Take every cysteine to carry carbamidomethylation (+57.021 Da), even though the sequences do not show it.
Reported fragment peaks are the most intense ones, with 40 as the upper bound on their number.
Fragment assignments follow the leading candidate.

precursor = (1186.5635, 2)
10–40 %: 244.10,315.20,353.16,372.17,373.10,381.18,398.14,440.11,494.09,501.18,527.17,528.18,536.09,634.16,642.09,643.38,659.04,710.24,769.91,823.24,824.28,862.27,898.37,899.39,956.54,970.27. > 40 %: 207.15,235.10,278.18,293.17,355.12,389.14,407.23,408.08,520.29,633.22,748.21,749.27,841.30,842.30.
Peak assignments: 278.18: y2, 407.23: y3, 520.29: y4, 633.22: y5, 748.21: y6, 235.10: b2, 398.14: b3, 527.17: b4, 642.09: b5, 841.30: b7, 898.37: b8, 823.24: b7-H2O, 824.28: b7-NH3, 207.15: a2, 749.27: y6 isotope
Sequences that fit: {"SFYEDQAGIADQWIDLIEMK": "high"}
Formula: C107H158N24O35S
Calculated monoisotopic mass: 2371.1042 Da
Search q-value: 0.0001
Protein's organism: Bacillus subtilis
Order not fixed by the main ion series: S1-F2, Q6-A7, I9-I14, M19-K20

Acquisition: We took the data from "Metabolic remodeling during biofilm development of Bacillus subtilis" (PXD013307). The sample analysed here came from Bacillus subtilis subsp. subtilis NCIB 3610 = ATCC 6051 = DSM 10. Conditions of this sample: strain: NCIB 3610; material: pellicle biofilm cells; time: 28 h. Proteins were proteolysed with trypsin. The technique used to fragment the peptides was HCD. Fragment m/z values are accurate only to about 0.5.